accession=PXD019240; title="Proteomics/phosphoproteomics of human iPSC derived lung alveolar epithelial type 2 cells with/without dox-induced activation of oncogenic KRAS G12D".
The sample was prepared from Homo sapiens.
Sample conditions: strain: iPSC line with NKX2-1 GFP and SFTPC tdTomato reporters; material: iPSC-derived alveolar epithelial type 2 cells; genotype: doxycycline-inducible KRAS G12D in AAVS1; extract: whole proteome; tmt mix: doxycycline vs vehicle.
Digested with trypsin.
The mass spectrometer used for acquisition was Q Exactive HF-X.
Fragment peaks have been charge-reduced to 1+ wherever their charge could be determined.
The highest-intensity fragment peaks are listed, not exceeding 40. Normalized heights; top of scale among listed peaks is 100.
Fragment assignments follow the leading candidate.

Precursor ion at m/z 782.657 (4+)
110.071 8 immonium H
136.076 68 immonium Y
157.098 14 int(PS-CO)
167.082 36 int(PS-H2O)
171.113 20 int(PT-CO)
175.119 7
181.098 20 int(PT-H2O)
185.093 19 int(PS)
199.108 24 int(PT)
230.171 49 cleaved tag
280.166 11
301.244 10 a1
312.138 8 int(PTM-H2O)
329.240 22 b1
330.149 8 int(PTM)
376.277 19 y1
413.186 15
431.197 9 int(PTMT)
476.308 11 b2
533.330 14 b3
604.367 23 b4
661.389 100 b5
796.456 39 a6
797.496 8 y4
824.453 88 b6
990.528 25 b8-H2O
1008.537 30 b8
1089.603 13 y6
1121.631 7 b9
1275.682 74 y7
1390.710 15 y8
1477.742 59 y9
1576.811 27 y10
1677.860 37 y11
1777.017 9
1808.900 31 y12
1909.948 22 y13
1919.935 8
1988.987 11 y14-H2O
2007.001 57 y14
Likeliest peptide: [TMT6plex]-VFGAGYPSLPTMTVSDWYEQHRK[TMT6plex]
Conf.: very strong, 99%
Chemical formula: C138[13C]8H217N33[15N]2O39S
Theoretical neutral mass: 3126.6003 Da
Cleavages seen: 18 of 22
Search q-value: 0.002
Protein's organism: Homo sapiens